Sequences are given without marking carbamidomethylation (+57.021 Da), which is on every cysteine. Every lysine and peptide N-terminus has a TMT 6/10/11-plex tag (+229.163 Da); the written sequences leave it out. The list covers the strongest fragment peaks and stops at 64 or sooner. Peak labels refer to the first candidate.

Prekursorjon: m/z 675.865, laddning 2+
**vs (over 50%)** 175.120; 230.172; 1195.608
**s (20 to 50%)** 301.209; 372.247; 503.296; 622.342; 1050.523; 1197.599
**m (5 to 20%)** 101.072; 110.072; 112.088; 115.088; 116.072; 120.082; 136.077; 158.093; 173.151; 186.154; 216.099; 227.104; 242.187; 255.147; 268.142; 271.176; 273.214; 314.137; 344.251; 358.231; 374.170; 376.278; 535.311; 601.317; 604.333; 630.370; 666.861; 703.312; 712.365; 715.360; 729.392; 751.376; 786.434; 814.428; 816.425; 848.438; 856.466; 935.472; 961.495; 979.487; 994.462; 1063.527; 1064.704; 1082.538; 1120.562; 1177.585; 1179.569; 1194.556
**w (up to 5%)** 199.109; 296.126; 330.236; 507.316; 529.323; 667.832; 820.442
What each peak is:
101.07,immonium Q
112.09,immonium R-NH3
136.08,immonium Y
158.09,y1-NH3
175.12,y1
199.11,internal PE-CO
216.10,internal SQ
227.10,internal PE
230.17,tag ion
271.18,y2-NH3
273.21,a1
296.13,internal SPE-H2O
301.21,b1
314.14,internal SPE
344.25,a2
372.25,b2
503.30,y4
507.32,a3
535.31,b3
604.33,b4-H2O
622.34,b4
666.86,parent-H2O^2
712.37,y6-NH3
729.39,y6
816.43,y7
820.44,a6
848.44,b6
935.47,b7
979.49,y8
1050.52,y9
1063.53,b8
Interpretation: AAYSPESQIR, 0.99
Mods: only the fixed ones
Formula: C56[13C]4H96N15[15N]O19
Share of listed intensity explained: 55%
Bonds covered: 8 of 9
Protein's organism: Cupriavidus necator
Measured neutral mass: 1349.715 Da
Stretches of unproven order: P5-E6

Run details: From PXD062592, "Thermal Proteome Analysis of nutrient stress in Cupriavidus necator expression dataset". The specimen is from Cupriavidus necator H16. Experimental condition: strain: H16; material: cells. For digestion, trypsin was used. What were the spectra measured on? Q Exactive. These are deconvoluted peaks, so an ion of higher charge, the precursor included, can appear at its 1+ m/z.